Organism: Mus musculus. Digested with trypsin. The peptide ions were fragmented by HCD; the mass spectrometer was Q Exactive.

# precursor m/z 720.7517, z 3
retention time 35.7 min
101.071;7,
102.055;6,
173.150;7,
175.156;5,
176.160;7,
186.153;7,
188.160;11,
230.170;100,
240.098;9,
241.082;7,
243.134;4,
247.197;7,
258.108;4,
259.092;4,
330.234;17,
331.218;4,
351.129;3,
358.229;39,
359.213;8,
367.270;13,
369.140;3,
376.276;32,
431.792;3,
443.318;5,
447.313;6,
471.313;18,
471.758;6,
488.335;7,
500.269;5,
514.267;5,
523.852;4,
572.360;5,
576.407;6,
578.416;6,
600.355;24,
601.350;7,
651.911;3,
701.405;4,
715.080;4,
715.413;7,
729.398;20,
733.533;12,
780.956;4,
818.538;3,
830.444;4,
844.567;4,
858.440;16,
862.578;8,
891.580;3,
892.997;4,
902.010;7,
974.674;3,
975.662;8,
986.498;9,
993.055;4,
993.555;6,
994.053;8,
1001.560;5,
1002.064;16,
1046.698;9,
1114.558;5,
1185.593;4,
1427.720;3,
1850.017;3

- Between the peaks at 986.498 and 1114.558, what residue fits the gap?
  Gap 128.060: glutamine (Q), residue mass 128.059.

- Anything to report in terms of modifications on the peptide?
  Yes. What should be reported: a TMT 6/10/11-plex tag on the N-terminus, deamidation on Q10, a TMT 6/10/11-plex tag on K11 and a TMT 6/10/11-plex tag on K12.

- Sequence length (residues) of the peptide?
  Peptide length = 12 residues.

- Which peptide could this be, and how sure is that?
  (+229.16)-QLEEEQQALQ(+0.98)K(+229.16)K(+229.16) [high, 99%]

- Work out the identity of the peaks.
  Q immonium = 101.071; E immonium = 102.055; intact tag = 230.170; EQ-H2O internal = 240.098; EE-H2O internal = 241.082; LE internal = 243.134; EQ internal = 258.108; EE internal = 259.092; a1 = 330.234; b1 = 358.229; y2++ = 367.270; y1 = 376.276; y3++ = 431.792; a2 = 443.318; b2 = 471.313; y4++ = 488.335; y5++ = 523.852; a3 = 572.360; b3 = 600.355; y7++ = 651.911; a4 = 701.405; precursor-NH3+++ = 715.080; precursor-NH3+++ M+1 = 715.413; b4 = 729.398; y2 = 733.533; y9++ = 780.956; a5 = 830.444; y3-H2O = 844.567; b5 = 858.440; y3 = 862.578; b11++ = 892.997; y11++ = 902.010; y4 = 975.662; b6 = 986.498; y5 = 1046.698; b7 = 1114.558; b8 = 1185.593; b10 = 1427.720

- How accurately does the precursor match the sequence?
  Theoretical m/z 720.7542; mass error -3.4 ppm.

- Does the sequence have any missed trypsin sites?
  1; cleavage was missed after K11.

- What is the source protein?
  Tropomyosin beta chain (Tpm2, P58774), residues 38 to 49.

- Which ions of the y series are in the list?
  y1, y2, y3, y4, y5, y7, y9 and y11.